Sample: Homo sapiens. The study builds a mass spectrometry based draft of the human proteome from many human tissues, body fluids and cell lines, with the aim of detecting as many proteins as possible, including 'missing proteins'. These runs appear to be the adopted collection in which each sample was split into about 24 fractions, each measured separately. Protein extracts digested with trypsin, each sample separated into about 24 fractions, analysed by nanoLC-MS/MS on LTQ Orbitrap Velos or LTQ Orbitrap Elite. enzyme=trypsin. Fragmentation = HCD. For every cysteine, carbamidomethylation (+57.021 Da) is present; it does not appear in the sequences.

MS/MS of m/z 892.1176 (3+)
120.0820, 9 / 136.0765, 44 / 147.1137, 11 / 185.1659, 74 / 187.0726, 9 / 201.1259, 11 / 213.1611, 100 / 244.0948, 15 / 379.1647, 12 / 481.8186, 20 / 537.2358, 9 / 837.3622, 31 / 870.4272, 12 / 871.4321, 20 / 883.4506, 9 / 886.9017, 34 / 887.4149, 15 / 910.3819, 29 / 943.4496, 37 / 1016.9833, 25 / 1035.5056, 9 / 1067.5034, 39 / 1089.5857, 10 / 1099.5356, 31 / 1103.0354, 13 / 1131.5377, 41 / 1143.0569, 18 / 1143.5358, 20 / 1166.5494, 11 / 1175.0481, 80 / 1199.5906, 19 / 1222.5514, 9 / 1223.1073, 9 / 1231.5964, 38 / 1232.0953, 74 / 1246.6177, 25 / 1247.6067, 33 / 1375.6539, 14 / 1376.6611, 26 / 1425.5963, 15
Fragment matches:
y7	910.3819
y14++	837.3622
y15++	886.9017
y16++	943.4496
y17++	1016.9833
y18++	1067.5034
y19++	1103.0354
y20++	1131.5377
y21++	1175.0481
y22++	1231.5964
b2	213.1611
y18-CH4SO++	1035.5056
y20-CH4SO++	1099.5356
y21-CH4SO++	1143.0569
y21-NH3++	1166.5494
y22-CH4SO++	1199.5906
a2	185.1659
int. LS	201.1259
immonium F	120.0820
y22++ isotope	1232.0953
Proposed peptide: VLLSGATFLVTFGNSEKPETM(ox)TCR (90%)
Chemical formula: C116H188N30O38S2
Calculated mass: 2673.3142 Da
Precursor mass error: +6.3 ppm
Protein match: Zinc finger FYVE domain-containing protein 21 (ZFYVE21, Q9BQ24)
Taxon: Homo sapiens
Measured neutral mass: 2673.331 Da